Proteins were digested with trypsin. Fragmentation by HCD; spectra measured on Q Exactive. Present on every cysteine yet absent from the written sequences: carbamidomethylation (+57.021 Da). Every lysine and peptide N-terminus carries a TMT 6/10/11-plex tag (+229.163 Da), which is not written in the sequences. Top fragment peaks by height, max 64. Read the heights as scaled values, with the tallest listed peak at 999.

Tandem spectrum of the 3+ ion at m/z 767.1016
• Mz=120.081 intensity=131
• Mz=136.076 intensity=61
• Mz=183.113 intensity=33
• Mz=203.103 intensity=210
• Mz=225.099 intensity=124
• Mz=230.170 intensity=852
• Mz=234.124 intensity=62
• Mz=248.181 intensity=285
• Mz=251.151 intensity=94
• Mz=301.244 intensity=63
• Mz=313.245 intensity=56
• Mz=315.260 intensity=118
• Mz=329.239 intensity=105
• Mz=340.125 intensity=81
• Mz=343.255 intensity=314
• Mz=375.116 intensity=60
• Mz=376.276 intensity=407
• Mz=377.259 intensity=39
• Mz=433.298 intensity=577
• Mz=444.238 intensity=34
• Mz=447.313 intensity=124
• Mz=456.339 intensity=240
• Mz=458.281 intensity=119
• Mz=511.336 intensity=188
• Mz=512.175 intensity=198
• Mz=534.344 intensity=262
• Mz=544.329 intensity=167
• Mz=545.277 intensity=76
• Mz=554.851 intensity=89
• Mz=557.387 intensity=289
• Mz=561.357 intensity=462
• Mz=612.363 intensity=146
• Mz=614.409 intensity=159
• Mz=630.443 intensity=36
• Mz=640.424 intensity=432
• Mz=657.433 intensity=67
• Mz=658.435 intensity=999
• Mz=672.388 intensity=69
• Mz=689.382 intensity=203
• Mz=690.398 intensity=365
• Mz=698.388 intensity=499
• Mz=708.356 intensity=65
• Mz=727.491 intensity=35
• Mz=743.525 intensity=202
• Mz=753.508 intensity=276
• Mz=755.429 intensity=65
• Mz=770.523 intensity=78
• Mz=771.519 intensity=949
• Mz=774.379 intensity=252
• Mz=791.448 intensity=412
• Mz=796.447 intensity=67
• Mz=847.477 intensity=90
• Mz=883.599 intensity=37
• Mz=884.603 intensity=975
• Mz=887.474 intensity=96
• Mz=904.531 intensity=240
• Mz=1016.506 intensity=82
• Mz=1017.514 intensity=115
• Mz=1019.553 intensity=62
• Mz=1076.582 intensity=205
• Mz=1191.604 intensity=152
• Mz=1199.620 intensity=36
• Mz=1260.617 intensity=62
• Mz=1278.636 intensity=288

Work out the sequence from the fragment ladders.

With m/z 767.1016 and charge 3+, the precursor has a neutral mass of 2298.283 Da.

y ladder, read from the C-terminal end, beginning with water plus a proton (19.018):
y1 376.276: +357.258 = K(+229.16)
y2 433.298: +57.022 = G
y3 561.357: +128.059 = Q
y4 690.398: +129.041 = E
y5 791.448: +101.050 = T
y6 904.531: +113.083 = L/I
y7 1019.553: +115.022 = D
y8 1076.582: +57.029 = G
y9 1191.604: +115.022 = D
y10 1278.636: +87.032 = S
Step from the last y ion to MH+: 1020.65 = a gap that this step does not resolve

From a start of one proton (1.007), the b ions read from the N-terminal end:
b1 343.255: +342.248 = L/I with the terminal +229.16
b2 456.339: +113.084 = L/I
b3 557.387: +101.048 = T
b4 658.435: +101.048 = T
b5 771.519: +113.084 = L/I
b6 884.603: +113.084 = L/I

From b 884.603, y 1278.636 and the neutral mass: 137.06 = H

Match = LLTTILHSDGDLTEQGK, mass (calc.) = 2298.284 Da. These steps cannot tell L from I.

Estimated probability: 0.99
Peaks accounted for: int TT (203.103), int HS (225.099), cleaved tag (230.170), int LH (251.151), a1 (315.260), int HSD (340.125), b1 (343.255), int SDGD (375.116), y1 (376.276), y2 (433.298), b2 (456.339), b7 2+ (511.336), y3-NH3 (544.329), b8 2+ (554.851), b3 (557.387), y3 (561.357), b9 2+ (612.363), a4 (630.443), b4-H2O (640.424), b4 (658.435), y4-H2O (672.388), b11-H2O 2+ (689.382), y4 (690.398), b11 2+ (698.388), y11 2+ (708.356), a5 (743.525), b5-H2O (753.508), b5 (771.519), y5 (791.448), b13-H2O 2+ (796.447), b6 (884.603), y6 (904.531), y7 (1019.553), y8 (1076.582), y9 (1191.604), y10-H2O (1260.617), y10 (1278.636)